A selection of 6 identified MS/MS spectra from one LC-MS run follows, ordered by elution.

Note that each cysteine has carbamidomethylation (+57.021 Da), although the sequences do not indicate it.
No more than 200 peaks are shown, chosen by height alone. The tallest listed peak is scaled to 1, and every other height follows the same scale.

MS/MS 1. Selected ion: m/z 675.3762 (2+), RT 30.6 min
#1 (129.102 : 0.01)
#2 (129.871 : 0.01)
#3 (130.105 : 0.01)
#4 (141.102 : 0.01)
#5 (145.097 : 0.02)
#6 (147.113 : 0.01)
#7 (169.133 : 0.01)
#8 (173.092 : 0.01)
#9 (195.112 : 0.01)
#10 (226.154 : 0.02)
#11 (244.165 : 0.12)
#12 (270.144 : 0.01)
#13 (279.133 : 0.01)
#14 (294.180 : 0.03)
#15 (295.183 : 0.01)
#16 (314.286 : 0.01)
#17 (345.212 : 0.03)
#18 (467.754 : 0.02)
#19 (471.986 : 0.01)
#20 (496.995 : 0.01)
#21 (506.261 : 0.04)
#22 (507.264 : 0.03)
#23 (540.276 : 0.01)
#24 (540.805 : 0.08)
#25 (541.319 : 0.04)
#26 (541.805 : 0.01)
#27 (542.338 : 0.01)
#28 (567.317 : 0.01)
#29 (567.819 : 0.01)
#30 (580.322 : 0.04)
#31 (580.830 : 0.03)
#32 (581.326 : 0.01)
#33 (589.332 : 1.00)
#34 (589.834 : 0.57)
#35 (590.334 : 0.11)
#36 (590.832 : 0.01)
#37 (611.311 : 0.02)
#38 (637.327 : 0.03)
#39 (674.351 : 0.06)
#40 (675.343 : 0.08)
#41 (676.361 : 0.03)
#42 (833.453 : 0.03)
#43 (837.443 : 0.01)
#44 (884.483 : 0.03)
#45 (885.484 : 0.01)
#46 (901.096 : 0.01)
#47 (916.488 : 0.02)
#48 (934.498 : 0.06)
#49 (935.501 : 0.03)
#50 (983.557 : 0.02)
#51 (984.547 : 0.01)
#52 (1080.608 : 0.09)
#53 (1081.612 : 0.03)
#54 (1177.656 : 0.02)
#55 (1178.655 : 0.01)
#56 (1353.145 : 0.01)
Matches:
* TAPPVTNQPVTPK (99%)
Calculated mass: 1348.7351 Da; Share of listed intensity explained: 80%; From protein: Transcription initiation factor TFIID subunit 8 (TAF8, Q7Z7C8)
Annotation: {"129.102": "y1-H2O+", "145.097": "a2+", "147.113": "y1+", "173.092": "b2+", "195.112": "int(PP)", "226.154": "y2-H2O+", "244.165": "y2+", "270.144": "b3+", "294.180": "int(PPV)", "295.183": "int(PPV) 13C", "345.212": "y3+", "540.276": "int(PVTNQ)", "540.805": "y10++", "567.317": "b6+", "580.322": "y11-H2O++", "589.332": "y11++", "589.834": "y11++ 13C", "590.334": "y11++ 13C2", "590.832": "y11++ 13C3", "637.327": "int(PPVTNQ)", "884.483": "y8+", "885.484": "y8+ 13C", "983.557": "y9+", "1080.608": "y10+", "1081.612": "y10+ 13C", "1177.656": "y11+", "1178.655": "y11+ 13C"}

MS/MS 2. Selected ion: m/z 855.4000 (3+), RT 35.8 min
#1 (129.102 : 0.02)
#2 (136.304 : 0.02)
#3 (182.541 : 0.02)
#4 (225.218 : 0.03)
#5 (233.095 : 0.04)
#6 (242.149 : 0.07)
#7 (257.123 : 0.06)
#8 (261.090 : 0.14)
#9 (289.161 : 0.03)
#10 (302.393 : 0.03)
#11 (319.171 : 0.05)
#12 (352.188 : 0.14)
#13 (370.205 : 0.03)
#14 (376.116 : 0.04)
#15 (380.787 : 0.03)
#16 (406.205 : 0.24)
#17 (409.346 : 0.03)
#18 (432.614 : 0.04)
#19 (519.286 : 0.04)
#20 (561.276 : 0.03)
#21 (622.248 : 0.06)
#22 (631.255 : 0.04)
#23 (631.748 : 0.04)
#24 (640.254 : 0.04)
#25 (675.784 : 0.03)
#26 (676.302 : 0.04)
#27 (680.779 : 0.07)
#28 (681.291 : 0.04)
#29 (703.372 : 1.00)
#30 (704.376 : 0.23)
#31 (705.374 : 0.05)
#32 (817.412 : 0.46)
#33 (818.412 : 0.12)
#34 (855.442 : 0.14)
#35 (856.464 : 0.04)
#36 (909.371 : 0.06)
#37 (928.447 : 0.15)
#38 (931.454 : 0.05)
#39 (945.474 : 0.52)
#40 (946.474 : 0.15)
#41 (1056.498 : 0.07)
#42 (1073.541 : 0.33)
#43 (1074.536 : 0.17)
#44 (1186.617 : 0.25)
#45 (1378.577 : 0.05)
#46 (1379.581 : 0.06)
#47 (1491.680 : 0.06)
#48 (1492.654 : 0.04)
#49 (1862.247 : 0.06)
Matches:
* MEDSGAEKENTSVLQQNPSLSGSR (90%)
Calculated mass: 2563.1820 Da; Share of listed intensity explained: 85%; From protein: Transcription initiation factor TFIID subunit 8 (TAF8, Q7Z7C8)
Annotation: {"233.095": "a2+", "242.149": "int(LQ)", "257.123": "int(QQ)", "261.090": "b2+", "319.171": "y3+", "352.188": "y7++", "370.205": "int(LQQ)", "376.116": "b3+", "406.205": "y4+", "519.286": "y5+", "631.255": "b12-H2O++", "631.748": "b12-NH3++", "640.254": "b12++", "680.779": "b13-H2O++", "703.372": "y7+", "704.376": "y7+ 13C", "705.374": "y7+ 13C2", "817.412": "y8+", "818.412": "y8+ 13C", "928.447": "y9-NH3+", "945.474": "y9+", "946.474": "y9+ 13C", "1056.498": "y10-NH3+", "1073.541": "y10+", "1074.536": "y10+ 13C", "1186.617": "y11+", "1378.577": "b13+", "1379.581": "b13+ 13C", "1491.680": "b14+"}

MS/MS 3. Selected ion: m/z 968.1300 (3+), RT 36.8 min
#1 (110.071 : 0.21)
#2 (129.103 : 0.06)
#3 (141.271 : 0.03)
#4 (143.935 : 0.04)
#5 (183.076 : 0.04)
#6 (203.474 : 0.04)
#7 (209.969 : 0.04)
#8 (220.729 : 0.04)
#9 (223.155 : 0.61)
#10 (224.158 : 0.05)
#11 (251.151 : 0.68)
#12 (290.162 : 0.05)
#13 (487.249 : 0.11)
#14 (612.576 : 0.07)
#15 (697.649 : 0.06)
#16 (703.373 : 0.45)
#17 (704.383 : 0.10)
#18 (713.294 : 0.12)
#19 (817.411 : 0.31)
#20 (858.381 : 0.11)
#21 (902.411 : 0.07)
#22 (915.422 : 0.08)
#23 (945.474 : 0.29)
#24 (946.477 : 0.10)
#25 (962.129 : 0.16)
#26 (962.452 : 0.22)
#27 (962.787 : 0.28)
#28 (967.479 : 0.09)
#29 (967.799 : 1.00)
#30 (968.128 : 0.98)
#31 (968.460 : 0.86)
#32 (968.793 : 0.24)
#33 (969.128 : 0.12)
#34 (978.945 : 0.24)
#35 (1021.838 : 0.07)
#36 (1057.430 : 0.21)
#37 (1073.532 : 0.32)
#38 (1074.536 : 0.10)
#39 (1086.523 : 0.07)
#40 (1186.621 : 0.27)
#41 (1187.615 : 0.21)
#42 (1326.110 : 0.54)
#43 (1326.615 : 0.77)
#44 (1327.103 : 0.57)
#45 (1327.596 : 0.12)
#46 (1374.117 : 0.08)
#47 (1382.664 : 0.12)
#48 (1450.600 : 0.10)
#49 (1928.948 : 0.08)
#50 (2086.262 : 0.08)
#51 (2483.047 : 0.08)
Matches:
* HISMEDSGAEKENTSVLQQNPSLSGSR picked at isotope +1 (90%)
Calculated mass: 2900.3570 Da; Share of listed intensity explained: 77%; From protein: Transcription initiation factor TFIID subunit 8 (TAF8, Q7Z7C8)
Annotation: {"110.071": "imm(H)", "223.155": "a2+", "224.158": "a2+ 13C", "251.151": "b2+", "703.373": "y7+", "713.294": "b6+", "817.411": "y8+", "858.381": "b16++", "945.474": "y9+", "946.477": "y9+ 13C", "962.129": "parent-NH3+++", "967.799": "parent+++", "968.128": "parent+++ 13C", "968.460": "parent+++ 13C2", "968.793": "parent+++ 13C3", "978.945": "b18++", "1057.430": "b10+", "1073.532": "y10+", "1074.536": "y10+ 13C", "1086.523": "y21-NH3++", "1186.621": "y11+", "1187.615": "y11+ 13C", "1326.110": "y25++", "1326.615": "y25++ 13C", "1374.117": "y26-NH3++", "1382.664": "y26++"}

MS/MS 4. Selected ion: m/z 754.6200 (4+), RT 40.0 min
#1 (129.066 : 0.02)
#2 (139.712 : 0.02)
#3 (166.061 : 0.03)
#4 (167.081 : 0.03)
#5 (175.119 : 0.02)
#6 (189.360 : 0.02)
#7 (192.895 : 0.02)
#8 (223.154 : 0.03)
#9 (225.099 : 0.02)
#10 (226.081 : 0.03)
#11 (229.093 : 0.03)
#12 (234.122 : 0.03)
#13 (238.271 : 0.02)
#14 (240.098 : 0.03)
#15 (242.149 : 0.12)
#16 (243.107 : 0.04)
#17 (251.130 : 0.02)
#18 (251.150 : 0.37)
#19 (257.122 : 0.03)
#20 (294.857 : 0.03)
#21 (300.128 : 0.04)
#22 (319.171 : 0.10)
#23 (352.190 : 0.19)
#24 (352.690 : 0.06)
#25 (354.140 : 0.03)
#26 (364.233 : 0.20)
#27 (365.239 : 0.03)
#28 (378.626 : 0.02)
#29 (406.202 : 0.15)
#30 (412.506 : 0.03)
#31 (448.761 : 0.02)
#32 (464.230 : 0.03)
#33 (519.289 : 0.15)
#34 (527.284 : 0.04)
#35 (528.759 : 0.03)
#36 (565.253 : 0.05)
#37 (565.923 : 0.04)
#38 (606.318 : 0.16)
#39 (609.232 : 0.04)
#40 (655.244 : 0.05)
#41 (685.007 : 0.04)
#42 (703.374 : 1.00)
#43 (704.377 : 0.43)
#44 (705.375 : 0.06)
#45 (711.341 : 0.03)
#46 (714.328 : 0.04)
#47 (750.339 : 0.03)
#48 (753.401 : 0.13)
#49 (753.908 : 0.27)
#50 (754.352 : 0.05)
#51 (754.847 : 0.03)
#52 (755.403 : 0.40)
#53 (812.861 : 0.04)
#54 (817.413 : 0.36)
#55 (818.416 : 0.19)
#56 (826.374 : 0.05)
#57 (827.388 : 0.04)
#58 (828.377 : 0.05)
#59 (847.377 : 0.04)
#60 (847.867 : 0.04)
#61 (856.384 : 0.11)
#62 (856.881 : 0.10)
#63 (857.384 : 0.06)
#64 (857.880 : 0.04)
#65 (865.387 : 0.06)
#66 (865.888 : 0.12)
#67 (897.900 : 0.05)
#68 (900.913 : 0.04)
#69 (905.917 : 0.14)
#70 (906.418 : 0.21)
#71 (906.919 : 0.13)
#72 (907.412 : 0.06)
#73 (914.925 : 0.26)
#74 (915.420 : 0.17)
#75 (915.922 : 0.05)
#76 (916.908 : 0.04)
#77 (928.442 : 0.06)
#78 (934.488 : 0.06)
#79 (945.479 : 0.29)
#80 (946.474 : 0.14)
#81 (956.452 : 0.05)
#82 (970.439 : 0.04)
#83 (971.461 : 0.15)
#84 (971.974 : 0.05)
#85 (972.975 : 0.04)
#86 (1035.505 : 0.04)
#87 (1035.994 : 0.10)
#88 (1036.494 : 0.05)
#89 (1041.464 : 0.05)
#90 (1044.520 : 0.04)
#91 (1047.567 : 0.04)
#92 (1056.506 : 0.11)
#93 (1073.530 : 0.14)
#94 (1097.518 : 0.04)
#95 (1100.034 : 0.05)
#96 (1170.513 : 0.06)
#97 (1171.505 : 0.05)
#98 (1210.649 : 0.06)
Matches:
* LHISMEDSGAEKENTSVLQQNPSLSGSR picked at isotope +1 (90%)
Calculated mass: 3013.4411 Da; Share of listed intensity explained: 71%; From protein: Transcription initiation factor TFIID subunit 8 (TAF8, Q7Z7C8)
Annotation: {"129.066": "int(GA)", "175.119": "y1+", "223.154": "a2+", "242.149": "int(LQ)", "243.107": "int(QN)", "251.150": "b2+", "257.122": "int(QQ)", "319.171": "y3+", "352.190": "y7++", "352.690": "y7++ 13C", "364.233": "b3+", "365.239": "b3+ 13C", "406.202": "y4+", "464.230": "y9-H2O++", "519.289": "y5+", "528.759": "y10-NH3++", "606.318": "y6+", "703.374": "y7+", "704.377": "y7+ 13C", "705.375": "y7+ 13C2", "711.341": "b6+", "714.328": "b13++", "812.861": "b15-H2O++", "817.413": "y8+", "818.416": "y8+ 13C", "826.374": "b7+", "856.384": "b16-H2O++", "856.881": "b16-H2O++ 13C", "857.384": "b16-H2O++ 13C2", "857.880": "b16-H2O++ 13C3", "865.387": "b16++", "865.888": "b16++ 13C", "905.917": "b17-H2O++", "906.418": "b17-NH3++", "906.919": "b17-NH3++ 13C", "914.925": "b17++", "915.420": "b17++ 13C", "915.922": "b17++ 13C2", "928.442": "y9-NH3+", "945.479": "y9+", "946.474": "y9+ 13C", "970.439": "b9+", "971.461": "b18++", "1035.505": "b19++", "1041.464": "b10+", "1056.506": "y10-NH3+", "1073.530": "y10+", "1170.513": "b11+"}

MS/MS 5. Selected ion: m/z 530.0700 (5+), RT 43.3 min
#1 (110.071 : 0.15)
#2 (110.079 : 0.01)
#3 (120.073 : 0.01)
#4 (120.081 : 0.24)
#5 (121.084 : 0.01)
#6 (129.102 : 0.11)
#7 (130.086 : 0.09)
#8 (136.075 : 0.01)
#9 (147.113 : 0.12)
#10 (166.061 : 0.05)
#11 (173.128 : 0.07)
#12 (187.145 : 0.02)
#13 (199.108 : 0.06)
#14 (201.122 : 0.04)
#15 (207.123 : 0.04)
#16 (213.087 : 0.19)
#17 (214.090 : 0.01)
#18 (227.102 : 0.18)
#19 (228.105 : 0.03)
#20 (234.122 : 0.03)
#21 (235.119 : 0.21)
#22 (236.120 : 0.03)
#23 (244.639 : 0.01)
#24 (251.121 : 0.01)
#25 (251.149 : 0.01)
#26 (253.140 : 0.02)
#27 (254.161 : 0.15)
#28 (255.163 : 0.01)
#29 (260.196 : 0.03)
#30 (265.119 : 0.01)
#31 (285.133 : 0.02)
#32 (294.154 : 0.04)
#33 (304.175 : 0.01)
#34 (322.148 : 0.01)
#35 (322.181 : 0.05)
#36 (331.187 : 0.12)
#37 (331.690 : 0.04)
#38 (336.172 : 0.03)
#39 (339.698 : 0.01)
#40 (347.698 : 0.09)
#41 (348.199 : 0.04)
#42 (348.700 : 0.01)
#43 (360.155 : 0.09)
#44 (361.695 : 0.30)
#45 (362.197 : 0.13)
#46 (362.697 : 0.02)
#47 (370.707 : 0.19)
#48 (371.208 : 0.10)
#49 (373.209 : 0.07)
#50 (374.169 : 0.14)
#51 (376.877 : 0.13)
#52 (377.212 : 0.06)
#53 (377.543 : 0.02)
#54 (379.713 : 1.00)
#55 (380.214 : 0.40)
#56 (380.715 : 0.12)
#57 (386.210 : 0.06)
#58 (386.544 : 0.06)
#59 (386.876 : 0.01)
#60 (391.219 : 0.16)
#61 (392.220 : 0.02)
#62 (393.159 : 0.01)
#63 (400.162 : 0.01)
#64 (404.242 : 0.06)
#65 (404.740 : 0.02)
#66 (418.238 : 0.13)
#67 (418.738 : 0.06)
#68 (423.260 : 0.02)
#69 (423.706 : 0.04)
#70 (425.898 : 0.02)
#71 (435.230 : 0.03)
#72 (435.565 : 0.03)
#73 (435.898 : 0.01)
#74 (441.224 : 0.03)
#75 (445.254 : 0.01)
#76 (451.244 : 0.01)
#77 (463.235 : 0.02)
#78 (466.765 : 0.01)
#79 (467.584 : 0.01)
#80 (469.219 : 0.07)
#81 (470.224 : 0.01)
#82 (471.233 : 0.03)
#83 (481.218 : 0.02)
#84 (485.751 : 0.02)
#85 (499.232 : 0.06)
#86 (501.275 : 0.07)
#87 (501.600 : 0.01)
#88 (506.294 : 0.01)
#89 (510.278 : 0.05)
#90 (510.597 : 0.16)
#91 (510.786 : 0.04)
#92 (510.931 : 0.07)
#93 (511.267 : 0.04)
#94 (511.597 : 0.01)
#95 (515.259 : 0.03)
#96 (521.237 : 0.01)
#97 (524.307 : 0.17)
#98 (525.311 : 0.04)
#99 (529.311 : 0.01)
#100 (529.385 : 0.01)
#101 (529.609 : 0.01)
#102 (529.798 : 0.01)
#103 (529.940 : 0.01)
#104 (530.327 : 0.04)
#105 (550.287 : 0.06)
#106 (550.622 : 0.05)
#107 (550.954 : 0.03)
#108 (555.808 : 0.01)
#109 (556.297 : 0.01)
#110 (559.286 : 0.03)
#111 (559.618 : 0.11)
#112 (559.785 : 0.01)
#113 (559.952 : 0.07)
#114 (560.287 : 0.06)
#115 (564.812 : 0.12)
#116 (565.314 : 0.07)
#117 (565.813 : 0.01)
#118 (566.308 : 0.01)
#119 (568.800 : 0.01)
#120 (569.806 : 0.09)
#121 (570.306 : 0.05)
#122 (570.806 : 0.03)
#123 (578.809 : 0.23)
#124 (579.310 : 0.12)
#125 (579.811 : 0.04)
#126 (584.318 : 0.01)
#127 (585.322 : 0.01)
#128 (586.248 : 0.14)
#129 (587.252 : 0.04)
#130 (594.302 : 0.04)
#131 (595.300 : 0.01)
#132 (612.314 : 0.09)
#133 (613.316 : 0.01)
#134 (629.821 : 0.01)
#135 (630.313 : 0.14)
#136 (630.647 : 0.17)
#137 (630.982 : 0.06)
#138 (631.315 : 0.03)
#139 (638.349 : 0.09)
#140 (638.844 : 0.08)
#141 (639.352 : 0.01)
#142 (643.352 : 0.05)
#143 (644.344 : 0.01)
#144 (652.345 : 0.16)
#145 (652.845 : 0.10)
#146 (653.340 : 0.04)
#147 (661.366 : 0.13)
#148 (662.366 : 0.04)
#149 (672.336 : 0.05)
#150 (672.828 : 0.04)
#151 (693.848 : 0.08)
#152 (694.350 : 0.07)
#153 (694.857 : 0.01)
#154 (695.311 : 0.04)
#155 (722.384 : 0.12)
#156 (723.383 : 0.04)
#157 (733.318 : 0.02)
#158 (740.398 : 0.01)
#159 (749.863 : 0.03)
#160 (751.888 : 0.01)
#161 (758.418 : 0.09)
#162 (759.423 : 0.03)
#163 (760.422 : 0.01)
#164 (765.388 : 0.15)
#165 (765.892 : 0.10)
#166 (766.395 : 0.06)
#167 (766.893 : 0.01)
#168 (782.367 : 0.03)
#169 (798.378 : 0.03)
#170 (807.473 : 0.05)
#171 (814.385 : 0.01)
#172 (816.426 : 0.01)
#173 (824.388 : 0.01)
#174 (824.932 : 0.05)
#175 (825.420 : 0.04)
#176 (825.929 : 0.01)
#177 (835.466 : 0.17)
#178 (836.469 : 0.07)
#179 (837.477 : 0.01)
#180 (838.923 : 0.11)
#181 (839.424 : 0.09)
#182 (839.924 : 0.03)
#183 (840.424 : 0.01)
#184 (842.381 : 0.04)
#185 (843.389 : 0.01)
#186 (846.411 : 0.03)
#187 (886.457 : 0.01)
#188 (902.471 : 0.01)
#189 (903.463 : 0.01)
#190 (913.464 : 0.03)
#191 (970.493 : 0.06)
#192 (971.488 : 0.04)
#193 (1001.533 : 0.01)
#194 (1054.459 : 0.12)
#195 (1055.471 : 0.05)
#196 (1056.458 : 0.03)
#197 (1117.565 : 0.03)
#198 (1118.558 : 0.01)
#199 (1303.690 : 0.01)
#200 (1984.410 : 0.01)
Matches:
* RPHPPHIPSHFPEFPDPHTYIK (90%)
Calculated mass: 2645.3292 Da; Share of listed intensity explained: 78%; From protein: Transcription initiation factor TFIID subunit 8 (TAF8, Q7Z7C8)
Annotation: {"110.071": "imm(H)", "120.081": "imm(F)", "121.084": "imm(F) 13C", "129.102": "y1-H2O+", "130.086": "y1-NH3+", "136.075": "imm(Y)", "147.113": "y1+", "199.108": "int(PE-CO)", "207.123": "int(PH-CO)", "213.087": "int(PD)", "214.090": "int(PD) 13C", "227.102": "int(PE)", "228.105": "int(PE) 13C", "235.119": "int(PH)", "236.120": "int(PH) 13C", "244.639": "b4++", "251.149": "int(HI)", "254.161": "b2+", "255.163": "b2+ 13C", "260.196": "y2+", "265.119": "int(TY)", "285.133": "int(HF)", "322.148": "int(PSH)", "322.181": "y5-H2O++", "331.187": "y5++", "331.690": "y5++ 13C", "360.155": "int(FPD)", "361.695": "b6++", "362.197": "b6++ 13C", "362.697": "b6++ 13C2", "370.707": "y6-H2O++", "371.208": "y6-H2O++ 13C", "373.209": "b3-H2O+", "374.169": "int(FPE)", "379.713": "y6++", "380.214": "y6++ 13C", "380.715": "y6++ 13C2", "386.210": "b10+++", "386.544": "b10+++ 13C", "386.876": "b10+++ 13C2", "391.219": "b3+", "392.220": "b3+ 13C", "418.238": "b7++", "418.738": "b7++ 13C", "423.260": "y3+", "435.230": "b11+++", "435.565": "b11+++ 13C", "435.898": "b11+++ 13C2", "445.254": "int(PPHI)", "466.765": "b8++", "467.584": "b12+++", "469.219": "int(PSHF)", "470.224": "int(PSHF) 13C", "485.751": "y8++", "499.232": "int(PHTY)", "501.275": "b9-H2O++", "506.294": "y4-H2O+", "510.278": "b9++", "510.597": "b13+++", "510.931": "b13+++ 13C", "511.267": "b13+++ 13C2", "511.597": "b13+++ 13C3", "515.259": "int(HTYI)", "521.237": "int(FPEF)", "524.307": "y4+", "525.311": "y4+ 13C", "550.287": "y9-H2O++", "559.286": "y9++", "559.618": "b14+++", "559.785": "y9++ 13C", "559.952": "b14+++ 13C", "560.287": "b14+++ 13C2", "569.806": "b10-H2O++", "570.306": "b10-H2O++ 13C", "570.806": "b10-H2O++ 13C2", "578.809": "b10++", "579.310": "b10++ 13C", "579.811": "b10++ 13C2", "586.248": "int(PEFPD)", "587.252": "int(PEFPD) 13C", "612.314": "int(PHTYI)", "613.316": "int(PHTYI) 13C", "630.313": "b16+++", "630.647": "b16+++ 13C", "630.982": "b16+++ 13C2", "631.315": "b16+++ 13C3", "643.352": "y5-H2O+", "644.344": "y5-NH3+", "652.345": "b11++", "652.845": "b11++ 13C", "653.340": "b11++ 13C2", "661.366": "y5+", "662.366": "y5+ 13C", "672.336": "y11++", "695.311": "int(PSHFPE)", "722.384": "b6+", "723.383": "b6+ 13C", "758.418": "y6+", "759.423": "y6+ 13C", "760.422": "y6+ 13C2", "765.388": "b13++", "765.892": "b13++ 13C", "766.395": "b13++ 13C2", "766.893": "b13++ 13C3", "807.473": "a7+", "835.466": "b7+", "836.469": "b7+ 13C", "837.477": "b7+ 13C2", "838.923": "b14++", "839.424": "b14++ 13C", "839.924": "b14++ 13C2", "840.424": "b14++ 13C3", "970.493": "y8+", "971.488": "y8+ 13C", "1001.533": "b9-H2O+", "1117.565": "y9+", "1118.558": "y9+ 13C", "1303.690": "b11+"}

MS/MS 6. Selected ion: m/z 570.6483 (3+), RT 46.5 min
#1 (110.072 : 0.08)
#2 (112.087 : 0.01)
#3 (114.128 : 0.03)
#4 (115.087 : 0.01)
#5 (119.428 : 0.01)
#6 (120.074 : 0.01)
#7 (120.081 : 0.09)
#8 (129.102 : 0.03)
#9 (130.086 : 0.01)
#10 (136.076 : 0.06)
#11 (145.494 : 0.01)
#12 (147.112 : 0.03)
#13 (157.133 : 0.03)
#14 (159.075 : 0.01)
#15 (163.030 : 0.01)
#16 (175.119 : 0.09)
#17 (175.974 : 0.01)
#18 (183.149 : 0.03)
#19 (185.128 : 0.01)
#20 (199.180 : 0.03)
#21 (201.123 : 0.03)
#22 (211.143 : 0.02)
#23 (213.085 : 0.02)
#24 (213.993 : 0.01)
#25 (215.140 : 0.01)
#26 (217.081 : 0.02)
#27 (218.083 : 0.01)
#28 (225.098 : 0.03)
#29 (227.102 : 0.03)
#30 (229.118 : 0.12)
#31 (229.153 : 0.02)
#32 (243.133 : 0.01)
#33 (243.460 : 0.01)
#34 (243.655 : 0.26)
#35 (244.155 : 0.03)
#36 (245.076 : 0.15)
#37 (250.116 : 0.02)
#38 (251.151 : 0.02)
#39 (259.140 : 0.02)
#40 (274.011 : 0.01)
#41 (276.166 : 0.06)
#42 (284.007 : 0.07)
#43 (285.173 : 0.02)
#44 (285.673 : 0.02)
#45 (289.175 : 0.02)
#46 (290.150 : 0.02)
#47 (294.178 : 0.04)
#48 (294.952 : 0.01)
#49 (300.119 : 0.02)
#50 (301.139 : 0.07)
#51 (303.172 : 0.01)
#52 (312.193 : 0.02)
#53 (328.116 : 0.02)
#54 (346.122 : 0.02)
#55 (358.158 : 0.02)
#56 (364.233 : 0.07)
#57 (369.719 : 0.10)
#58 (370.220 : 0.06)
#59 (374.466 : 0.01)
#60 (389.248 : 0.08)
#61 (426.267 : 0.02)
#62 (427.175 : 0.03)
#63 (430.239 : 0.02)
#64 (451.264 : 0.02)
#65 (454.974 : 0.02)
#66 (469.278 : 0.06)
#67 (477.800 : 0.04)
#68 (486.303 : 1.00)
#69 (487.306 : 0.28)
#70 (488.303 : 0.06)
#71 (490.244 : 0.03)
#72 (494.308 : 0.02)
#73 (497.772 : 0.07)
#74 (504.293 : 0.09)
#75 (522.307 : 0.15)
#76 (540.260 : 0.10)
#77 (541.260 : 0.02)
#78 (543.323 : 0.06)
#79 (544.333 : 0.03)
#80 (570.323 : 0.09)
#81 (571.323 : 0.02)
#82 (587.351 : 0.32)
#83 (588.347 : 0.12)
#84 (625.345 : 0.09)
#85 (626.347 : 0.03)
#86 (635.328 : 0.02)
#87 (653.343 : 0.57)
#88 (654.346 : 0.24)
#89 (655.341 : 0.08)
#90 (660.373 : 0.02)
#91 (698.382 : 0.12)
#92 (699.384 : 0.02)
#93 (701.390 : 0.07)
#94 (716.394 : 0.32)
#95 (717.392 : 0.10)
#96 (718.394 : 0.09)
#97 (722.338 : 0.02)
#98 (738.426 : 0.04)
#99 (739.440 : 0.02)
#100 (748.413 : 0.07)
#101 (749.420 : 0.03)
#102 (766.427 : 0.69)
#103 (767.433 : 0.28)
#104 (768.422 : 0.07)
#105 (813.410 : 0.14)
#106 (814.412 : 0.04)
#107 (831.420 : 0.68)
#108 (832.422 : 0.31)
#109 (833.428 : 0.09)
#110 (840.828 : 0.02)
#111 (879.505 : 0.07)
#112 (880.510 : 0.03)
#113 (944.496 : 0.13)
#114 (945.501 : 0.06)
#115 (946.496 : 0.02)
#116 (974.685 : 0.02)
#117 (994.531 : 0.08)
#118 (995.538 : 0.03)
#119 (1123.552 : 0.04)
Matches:
* LLHSAMIIDETPLTR (99%)
Calculated mass: 1708.9182 Da; Share of listed intensity explained: 80%; From protein: Transcription initiation factor TFIID subunit 2 (TAF2, Q6P1X5)
Annotation: {"110.072": "imm(H)", "112.087": "imm(R-NH3)", "159.075": "int(SA)", "175.119": "y1+", "183.149": "int(PL-CO)", "199.180": "a2+", "201.123": "int(ID-CO)", "211.143": "int(PL)", "215.140": "int(LT)", "217.081": "int(DE-CO)", "225.098": "int(HS)", "229.118": "int(ID)", "243.655": "y4++", "244.155": "y4++ 13C", "245.076": "int(DE)", "251.151": "int(LH)", "259.140": "y2-NH3+", "276.166": "y2+", "285.173": "y5-H2O++", "294.178": "y5++", "312.193": "int(TPL)", "328.116": "int(DET-H2O)", "346.122": "int(DET)", "358.158": "int(IDE)", "364.233": "b3+", "389.248": "y3+", "427.175": "int(HSAM)", "451.264": "b4+", "469.278": "y4-NH3+", "486.303": "y4+", "487.306": "y4+ 13C", "494.308": "a5+", "497.772": "b9++", "504.293": "b5-H2O+", "522.307": "b5+", "587.351": "y5+", "625.345": "a6+", "626.347": "a6+ 13C", "635.328": "b6-H2O+", "653.343": "b6+", "654.346": "b6+ 13C", "698.382": "y6-H2O+", "699.384": "y6-H2O+ 13C", "716.394": "y6+", "717.392": "y6+ 13C", "718.394": "y6+ 13C2", "738.426": "a7+", "748.413": "b7-H2O+", "749.420": "b7-H2O+ 13C", "766.427": "b7+", "767.433": "b7+ 13C", "813.410": "y7-H2O+", "814.412": "y7-H2O+ 13C", "831.420": "y7+", "832.422": "y7+ 13C", "833.428": "y7+ 13C2", "879.505": "b8+", "880.510": "b8+ 13C", "944.496": "y8+", "945.501": "y8+ 13C", "946.496": "y8+ 13C2", "994.531": "b9+", "995.538": "b9+ 13C"}

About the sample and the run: Sampled organism(s): Homo sapiens. The data were collected using HCD fragmentation.